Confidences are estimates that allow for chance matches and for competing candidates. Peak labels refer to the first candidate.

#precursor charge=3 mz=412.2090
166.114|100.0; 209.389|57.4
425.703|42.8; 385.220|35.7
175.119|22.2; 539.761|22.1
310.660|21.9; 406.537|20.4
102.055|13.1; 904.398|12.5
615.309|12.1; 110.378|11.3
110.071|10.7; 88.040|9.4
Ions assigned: immonium D 88.040; immonium E 102.055; y2++ 166.114; y1 175.119; y5++ 310.660; b3 385.220; precursor-NH3+++ 406.537; y7++ 425.703; y9++ 539.761; b5 615.309; b8 904.398
Potential peptides:
- RLDTESSDRR: confident
Chemical formula: C47H83N19O20; Precursor mass error: -0.8 ppm; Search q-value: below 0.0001; Protein's organism: Amycolatopsis mediterranei; Measured neutral mass: 1233.605 Da

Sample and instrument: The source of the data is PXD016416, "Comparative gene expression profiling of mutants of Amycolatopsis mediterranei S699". The sample is from Amycolatopsis mediterranei S699. Sample conditions: material: cells. Protein cleavage by trypsin. MS instrument: Q Exactive.